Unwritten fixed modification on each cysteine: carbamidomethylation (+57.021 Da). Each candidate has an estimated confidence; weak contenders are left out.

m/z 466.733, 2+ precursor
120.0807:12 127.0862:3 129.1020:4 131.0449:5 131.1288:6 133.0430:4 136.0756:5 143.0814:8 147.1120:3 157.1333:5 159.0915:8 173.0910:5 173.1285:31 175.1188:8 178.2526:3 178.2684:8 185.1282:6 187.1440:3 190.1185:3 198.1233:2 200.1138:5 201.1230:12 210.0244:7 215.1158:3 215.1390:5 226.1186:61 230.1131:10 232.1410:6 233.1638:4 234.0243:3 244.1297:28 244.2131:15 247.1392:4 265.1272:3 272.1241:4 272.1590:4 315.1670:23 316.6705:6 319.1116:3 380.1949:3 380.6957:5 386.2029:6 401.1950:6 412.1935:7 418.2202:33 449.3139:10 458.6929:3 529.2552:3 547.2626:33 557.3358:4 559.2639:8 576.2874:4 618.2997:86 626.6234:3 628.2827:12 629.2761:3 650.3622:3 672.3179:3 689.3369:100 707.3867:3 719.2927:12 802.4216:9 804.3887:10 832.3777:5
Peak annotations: y1 175.1188; y2 232.1410; y3 418.2202; y4 547.2626; y5 618.2997; y6 689.3369; y7 802.4216; b1 131.0449; b2 244.1297; b3 315.1670; b4 386.2029; y2-NH3 215.1158; y3-NH3 401.1950; y4-H2O 529.2552; y4-H2O²⁺ 265.1272; b2-H2O 226.1186; int AA 143.0814; int LA-CO 157.1333; int LA 185.1282; int AAE 272.1241; Imm-W 159.0915
Interpretation: (+43.01)-SLAAEWGR [0.90]
Modifications: carbamylation on the N-terminus
Chemical formula: C40H61N13O13
Monoisotopic mass: 931.4512 Da
Bonds covered: 7 of 7
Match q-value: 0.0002
Source protein: 2,4-dienoyl-CoA reductase [(3E)-enoyl-CoA-producing], mitochondrial (Decr1, Q9CQ62)
Neutral mass: 931.451 Da

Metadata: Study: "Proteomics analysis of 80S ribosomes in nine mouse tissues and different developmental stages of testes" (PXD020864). The sample was taken from Mus musculus. Recorded for this sample: material: kidney; time: adult; extract: 80S ribosome (monosome) proteins. The digesting enzyme was trypsin. Data were collected with HCD fragmentation on Orbitrap Fusion Lumos.